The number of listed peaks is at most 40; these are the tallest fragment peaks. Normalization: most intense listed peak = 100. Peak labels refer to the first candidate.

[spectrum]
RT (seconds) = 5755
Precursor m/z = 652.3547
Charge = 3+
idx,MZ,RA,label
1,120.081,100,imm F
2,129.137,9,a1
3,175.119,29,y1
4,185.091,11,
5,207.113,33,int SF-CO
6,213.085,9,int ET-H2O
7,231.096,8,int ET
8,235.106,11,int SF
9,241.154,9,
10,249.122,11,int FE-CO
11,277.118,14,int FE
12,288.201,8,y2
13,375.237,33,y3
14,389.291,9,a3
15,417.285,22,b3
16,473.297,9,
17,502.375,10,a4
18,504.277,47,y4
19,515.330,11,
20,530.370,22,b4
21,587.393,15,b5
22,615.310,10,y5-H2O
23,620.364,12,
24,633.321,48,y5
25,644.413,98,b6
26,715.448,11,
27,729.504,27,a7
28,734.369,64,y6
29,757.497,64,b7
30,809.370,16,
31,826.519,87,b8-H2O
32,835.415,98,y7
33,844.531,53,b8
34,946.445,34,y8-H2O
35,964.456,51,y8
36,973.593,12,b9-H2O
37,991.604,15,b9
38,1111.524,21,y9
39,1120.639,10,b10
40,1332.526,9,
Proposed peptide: K[Dimethyl]LFIGGLSFETTEESLR
Certainty: 85%
Formula: C89H143N21O28; Monoisotopic mass: 1954.0411 Da; Mass error: +0.6 ppm; Matched intensity: 93%; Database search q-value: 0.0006; Precursor neutral mass: 1954.042 Da

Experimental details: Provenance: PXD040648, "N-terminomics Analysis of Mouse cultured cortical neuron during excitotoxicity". The biological material was derived from Mus musculus. Recorded for this sample: strain: C57BL/6; material: primary cortical neurons (embryonic, 7 days in vitro); medium: neurobasal medium with B27; extract: N-terminal peptide enrichment (TAILS); fraction: fraction 2. Digestion protease: trypsin. Fragmentation was carried out by HCD, with LTQ Orbitrap as the instrument.